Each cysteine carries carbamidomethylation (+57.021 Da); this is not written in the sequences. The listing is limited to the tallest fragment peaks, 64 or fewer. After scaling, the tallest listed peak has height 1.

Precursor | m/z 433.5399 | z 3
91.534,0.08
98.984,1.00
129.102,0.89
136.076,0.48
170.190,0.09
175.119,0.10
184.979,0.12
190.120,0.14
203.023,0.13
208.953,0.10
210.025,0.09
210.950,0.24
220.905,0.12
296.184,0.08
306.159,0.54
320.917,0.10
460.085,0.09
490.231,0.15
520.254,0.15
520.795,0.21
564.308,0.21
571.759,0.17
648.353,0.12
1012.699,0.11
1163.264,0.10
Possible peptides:
1. GVYSDEKVDMR (0.99)
Elemental formula: C54H87N15O20S; Calculated mass: 1297.5973 Da; Share of listed intensity explained: 46%; Bond coverage: 6 of 10; Order not fixed by the main ion series: G1-V2, S4-E6, V8-D9
Labelled peaks: 129.102 = a2, 306.159 = y2, 136.076 = Imm-Y, 571.759 = y9²⁺, 520.254 = y4, 490.231 = y8²⁺, 648.353 = y5, 175.119 = y1

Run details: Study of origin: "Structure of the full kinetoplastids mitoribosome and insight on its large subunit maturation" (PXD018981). Species listed for the study: Leishmania tarentolae and Trypanosoma cruzi cruzi. The peptides result from digestion with trypsin. The measurements were made on Q Exactive.